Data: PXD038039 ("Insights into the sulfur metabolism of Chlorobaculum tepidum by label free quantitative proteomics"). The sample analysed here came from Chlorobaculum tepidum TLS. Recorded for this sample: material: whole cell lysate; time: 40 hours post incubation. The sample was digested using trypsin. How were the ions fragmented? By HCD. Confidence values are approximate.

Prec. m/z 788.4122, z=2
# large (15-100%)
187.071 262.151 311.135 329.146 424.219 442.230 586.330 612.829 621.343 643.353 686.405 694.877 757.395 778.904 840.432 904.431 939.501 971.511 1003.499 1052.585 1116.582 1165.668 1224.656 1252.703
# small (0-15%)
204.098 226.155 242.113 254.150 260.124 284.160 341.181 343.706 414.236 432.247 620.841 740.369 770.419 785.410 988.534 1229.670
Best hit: SATSLLVM[Oxidation]NGPNLSR
Assignment confidence: almost certain
Monoisotopic mass: 1574.8086 Da
Intensity explained: 63%
Cleavages seen: 9 of 14
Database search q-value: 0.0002
Species: Chlorobaculum tepidum
Cleavage: one end was not made by the enzyme
Order not fixed by the main ion series: S1-T3, P11-L13, S14-R15
Fragment matches:
ion	m/z
b3-H2O	242.11
b3	260.12
y2	262.15
b4-H2O	329.15
b5-H2O	442.23
y5	586.33
y6	643.35
y7-NH3	740.37
y7	757.40
y8-CH4SO	840.43
y8	904.43
y9-CH4SO	939.50
y9	1003.50
y10-CH4SO	1052.59
y10	1116.58
y11-CH4SO	1165.67
y11	1229.67
y12-CH4SO	1252.70